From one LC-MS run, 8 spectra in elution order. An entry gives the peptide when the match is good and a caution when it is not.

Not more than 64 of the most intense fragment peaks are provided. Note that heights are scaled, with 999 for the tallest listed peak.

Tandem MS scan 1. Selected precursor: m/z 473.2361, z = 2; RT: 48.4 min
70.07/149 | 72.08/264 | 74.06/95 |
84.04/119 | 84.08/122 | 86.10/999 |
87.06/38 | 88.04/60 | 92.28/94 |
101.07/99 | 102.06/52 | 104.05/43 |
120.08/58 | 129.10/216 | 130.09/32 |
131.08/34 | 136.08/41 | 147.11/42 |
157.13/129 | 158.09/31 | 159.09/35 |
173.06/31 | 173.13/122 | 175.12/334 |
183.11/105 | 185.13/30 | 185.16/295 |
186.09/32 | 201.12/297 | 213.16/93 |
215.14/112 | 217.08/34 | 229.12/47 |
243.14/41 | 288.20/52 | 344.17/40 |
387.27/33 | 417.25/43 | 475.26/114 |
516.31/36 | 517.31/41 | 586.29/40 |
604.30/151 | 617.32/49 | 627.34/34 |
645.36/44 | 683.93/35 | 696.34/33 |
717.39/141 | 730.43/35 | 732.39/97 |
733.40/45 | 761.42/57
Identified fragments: y1 +R at 175.12, y2 +L at 288.20, y3 +E at 417.25, y4 +V at 516.31, y5 +E at 645.36, b2 +DG at 173.06, y1-NH3 at 158.09, y5-H2O at 627.34, a1 at 88.04, immonium V at 72.08, immonium E-H2O at 84.04, immonium L/I at 86.10, immonium Q at 101.07, immonium E at 102.06
Candidates: {"DGQEVELR": "probable"}
Molecular formula: C38H64N12O16; Backbone bonds with an ion: 6 of 7; Precursor neutral mass: 944.458 Da; Stretches of unproven order: D1-G2

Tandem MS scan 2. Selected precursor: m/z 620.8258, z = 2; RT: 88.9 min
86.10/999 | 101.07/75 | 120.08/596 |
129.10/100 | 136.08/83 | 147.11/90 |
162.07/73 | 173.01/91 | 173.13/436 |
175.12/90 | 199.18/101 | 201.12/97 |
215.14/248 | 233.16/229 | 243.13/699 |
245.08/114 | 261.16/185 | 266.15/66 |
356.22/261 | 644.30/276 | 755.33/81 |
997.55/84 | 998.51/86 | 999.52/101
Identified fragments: no assignments
Candidates: no peptide assigned
Precursor neutral mass: 1239.637 Da

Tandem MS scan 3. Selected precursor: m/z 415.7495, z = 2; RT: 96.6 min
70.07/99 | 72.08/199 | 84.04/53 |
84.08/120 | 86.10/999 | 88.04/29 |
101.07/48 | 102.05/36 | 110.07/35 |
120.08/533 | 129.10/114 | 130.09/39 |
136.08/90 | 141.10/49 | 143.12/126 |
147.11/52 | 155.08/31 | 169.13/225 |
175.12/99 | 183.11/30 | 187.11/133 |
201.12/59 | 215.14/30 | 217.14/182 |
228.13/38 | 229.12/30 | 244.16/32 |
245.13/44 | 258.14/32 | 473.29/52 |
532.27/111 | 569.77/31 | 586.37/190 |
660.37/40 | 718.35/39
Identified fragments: no assignments
Candidates: no reliable match
Precursor neutral mass: 829.484 Da

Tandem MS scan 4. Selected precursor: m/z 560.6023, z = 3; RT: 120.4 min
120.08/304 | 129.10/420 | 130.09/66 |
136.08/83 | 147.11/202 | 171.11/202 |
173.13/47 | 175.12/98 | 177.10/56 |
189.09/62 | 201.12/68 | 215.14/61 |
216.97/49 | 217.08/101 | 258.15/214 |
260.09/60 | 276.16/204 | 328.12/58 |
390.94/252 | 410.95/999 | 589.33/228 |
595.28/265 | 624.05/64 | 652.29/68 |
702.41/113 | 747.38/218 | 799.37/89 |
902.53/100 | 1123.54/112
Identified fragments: no assignments
Candidates: not identified
Precursor neutral mass: 1678.785 Da

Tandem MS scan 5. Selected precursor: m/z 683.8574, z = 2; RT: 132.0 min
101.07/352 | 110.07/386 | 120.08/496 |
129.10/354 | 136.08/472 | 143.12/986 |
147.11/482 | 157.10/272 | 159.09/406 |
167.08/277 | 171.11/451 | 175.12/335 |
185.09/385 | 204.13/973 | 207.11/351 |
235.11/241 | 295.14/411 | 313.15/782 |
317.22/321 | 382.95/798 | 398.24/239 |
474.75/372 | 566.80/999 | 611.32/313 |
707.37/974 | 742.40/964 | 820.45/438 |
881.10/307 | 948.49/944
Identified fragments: y1 +K at 147.11, y2 +G at 204.13, y3 +L at 317.22, y7 at 707.37, y8 +I at 820.45, y11++ +PSQ at 566.80, b2 +FS at 235.11, y1-H2O at 129.10, a2 at 207.11, internal PSQ-H2O at 295.14, internal PSQ at 313.15, immonium Q at 101.07, immonium F at 120.08
Candidates: {"FSPSQIGSM[Oxidation]VLGK": "probable"}
Molecular formula: C60H99N15O19S; Backbone bonds with an ion: 6 of 12; Precursor neutral mass: 1365.700 Da; Stretches of unproven order: F1-S2, P3-Q5, G7-V10

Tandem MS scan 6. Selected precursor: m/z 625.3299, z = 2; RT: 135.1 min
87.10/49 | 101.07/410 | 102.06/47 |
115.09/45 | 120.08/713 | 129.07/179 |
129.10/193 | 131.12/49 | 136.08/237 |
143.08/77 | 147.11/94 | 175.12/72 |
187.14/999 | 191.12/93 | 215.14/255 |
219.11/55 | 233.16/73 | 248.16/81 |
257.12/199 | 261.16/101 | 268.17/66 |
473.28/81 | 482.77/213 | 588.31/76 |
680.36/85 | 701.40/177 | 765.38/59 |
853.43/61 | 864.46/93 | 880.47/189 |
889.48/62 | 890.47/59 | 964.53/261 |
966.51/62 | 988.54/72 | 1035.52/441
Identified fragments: y1 +R at 175.12, y4 +NLA at 473.28, y5 +D at 588.31, y6 +L at 701.40, y7 +Y at 864.46, y9 +GN at 1035.52, b2 +TI at 215.14, a2 at 187.14, immonium Y at 136.08
Candidates: {"TIGNYLDNLAR": "secure"}
Molecular formula: C54H88N16O18; Backbone bonds with an ion: 6 of 10; Precursor neutral mass: 1248.645 Da; Stretches of unproven order: T1-I2, G3-N4, N8-A10

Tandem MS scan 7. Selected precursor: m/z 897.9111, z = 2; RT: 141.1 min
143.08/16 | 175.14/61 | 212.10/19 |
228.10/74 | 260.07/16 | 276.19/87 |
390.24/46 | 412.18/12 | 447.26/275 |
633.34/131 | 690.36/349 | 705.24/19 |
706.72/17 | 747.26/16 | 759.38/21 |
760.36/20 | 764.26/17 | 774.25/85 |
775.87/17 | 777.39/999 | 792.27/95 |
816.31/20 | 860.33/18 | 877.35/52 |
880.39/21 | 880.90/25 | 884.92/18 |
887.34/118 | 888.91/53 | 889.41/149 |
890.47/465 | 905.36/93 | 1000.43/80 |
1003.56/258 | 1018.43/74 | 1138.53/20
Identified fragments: no assignments
Candidates: unassigned
Precursor neutral mass: 1793.808 Da

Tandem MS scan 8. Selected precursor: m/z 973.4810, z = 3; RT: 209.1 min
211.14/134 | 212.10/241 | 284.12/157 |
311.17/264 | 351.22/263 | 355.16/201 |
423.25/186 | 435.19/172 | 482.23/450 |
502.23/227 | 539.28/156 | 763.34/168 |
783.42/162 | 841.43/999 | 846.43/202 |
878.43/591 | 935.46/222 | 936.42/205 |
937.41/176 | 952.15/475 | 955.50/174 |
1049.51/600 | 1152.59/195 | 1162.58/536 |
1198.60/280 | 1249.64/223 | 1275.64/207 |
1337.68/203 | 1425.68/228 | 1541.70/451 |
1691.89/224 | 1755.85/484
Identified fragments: no assignments
Candidates: no confident match
Precursor neutral mass: 2917.421 Da

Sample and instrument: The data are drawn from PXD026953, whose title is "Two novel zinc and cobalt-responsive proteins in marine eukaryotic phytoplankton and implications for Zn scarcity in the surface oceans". The study asks how marine diatoms respond at the proteome level to scarce zinc and cobalt, and identifies two Zn/Co responsive proteins (ZCRP-A and ZCRP-B). In this dataset, Thalassiosira pseudonana cultures grown with added zinc (no cobalt) or with a range of added cobalt (no zinc) were analysed by label-free global proteomics. Enzyme used for proteolysis: trypsin. Instrument = Q Exactive.